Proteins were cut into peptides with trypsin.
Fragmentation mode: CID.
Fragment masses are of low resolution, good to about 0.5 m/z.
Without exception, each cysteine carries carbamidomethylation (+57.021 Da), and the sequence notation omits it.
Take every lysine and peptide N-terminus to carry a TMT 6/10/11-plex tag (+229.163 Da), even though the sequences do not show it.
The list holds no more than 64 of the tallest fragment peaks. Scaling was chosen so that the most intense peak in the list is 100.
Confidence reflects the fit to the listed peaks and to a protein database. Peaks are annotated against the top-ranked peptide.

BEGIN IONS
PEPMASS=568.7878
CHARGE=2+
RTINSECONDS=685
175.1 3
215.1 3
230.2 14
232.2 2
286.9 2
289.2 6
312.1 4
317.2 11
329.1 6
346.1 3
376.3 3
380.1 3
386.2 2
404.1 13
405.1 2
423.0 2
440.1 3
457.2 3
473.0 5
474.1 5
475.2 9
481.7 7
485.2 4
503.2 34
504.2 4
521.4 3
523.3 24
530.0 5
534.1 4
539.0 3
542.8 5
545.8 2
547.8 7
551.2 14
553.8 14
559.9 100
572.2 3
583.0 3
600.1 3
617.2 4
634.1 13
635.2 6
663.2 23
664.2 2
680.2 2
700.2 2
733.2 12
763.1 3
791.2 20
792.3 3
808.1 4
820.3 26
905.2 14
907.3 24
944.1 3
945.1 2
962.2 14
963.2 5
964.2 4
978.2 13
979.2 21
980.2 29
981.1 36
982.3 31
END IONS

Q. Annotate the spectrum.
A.
ion	m/z
y(1)	175.1
y(2)	232.2
y(3)	346.1
y(4)	474.1
y(5)	634.1
y(6)	733.2
y(7)	820.3
b(1)	317.2
b(2)	404.1
b(3)	503.2
b(4)	663.2
b(5)	791.2
b(6)	905.2
b(7)	962.2
y(4)-NH3	457.2
y(5)-NH3	617.2
b(2)-H2O	386.2
b(3)-H2O	485.2
a(1)	289.2
a(3)	475.2
precursor-H2O²⁺	559.9
b(2) isotope	405.1
b(3) isotope	504.2
b(4) isotope	664.2
b(5) isotope	792.3
b(7) isotope	963.2

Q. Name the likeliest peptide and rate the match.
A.
- SSVCQNGR: 0.99

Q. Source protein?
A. Sortilin (Sort1, Q6PHU5), residues 646 to 653.

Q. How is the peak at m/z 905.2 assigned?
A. For m/z 905.2, the assignment is b(6): the first 6 residues (SSVCQN), charge 1+.